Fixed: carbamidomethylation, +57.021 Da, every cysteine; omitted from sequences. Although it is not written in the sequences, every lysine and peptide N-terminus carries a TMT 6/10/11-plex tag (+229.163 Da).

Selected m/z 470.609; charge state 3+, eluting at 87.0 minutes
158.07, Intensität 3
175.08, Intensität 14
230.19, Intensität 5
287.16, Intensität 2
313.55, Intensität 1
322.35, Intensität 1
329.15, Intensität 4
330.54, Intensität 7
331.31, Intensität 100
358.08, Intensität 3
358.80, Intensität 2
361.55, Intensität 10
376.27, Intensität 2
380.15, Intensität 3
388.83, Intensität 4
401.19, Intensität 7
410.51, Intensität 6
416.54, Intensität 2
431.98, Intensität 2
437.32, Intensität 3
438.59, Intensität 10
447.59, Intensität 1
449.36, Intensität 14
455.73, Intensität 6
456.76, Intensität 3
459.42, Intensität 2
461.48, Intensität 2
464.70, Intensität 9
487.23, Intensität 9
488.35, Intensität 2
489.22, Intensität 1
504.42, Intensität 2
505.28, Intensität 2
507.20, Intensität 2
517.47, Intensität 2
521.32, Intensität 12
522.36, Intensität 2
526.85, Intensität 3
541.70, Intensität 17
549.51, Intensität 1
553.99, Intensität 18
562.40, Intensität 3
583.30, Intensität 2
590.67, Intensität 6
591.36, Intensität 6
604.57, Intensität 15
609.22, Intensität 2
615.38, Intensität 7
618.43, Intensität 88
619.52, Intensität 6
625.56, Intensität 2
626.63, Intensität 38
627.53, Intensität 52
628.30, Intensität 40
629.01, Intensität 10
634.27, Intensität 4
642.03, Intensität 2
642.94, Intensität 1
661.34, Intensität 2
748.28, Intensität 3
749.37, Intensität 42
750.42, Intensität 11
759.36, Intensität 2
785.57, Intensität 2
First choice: GAYLDKER
Assignment confidence: 99%
Alternatives: none close
Modifications: only the fixed ones | Matched intensity: 49% | Backbone bonds with an ion: 7 of 7 | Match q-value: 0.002 | Source protein: Hydroxyproline dehydrogenase (Prodh2, Q2V057) | Organism: Rattus norvegicus | Neutral mass: 1408.805 Da | Order not shown by the fragments: none
Interpreted peaks: y1-NH3 (158.07), y1 (175.08), y3(2+) (331.31), b2 (358.08), y4(2+) (388.83), precursor-H2O(3+) (464.70), b3 (521.32), b3+i (522.36), y6(2+) (526.85), b6(2+) (553.99), y7(2+) (562.40), b7(2+) (618.43), b4 (634.27), b5 (749.37), b5+i (750.42)

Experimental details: Sample source (organism): Rattus norvegicus. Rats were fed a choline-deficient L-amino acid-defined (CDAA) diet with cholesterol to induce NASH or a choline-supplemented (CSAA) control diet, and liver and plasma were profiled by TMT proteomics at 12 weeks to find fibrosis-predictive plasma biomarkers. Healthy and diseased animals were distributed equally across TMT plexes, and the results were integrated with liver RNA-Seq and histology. Sample conditions: strain: Han Wistar (RjHan:WI); time: 12 weeks on diet; diet: CDAA and CSAA animals mixed in one TMT plex. Enzyme used for proteolysis: trypsin. Measured on Orbitrap Fusion Lumos (CID). Expect fragment mass errors of up to 0.5 m/z.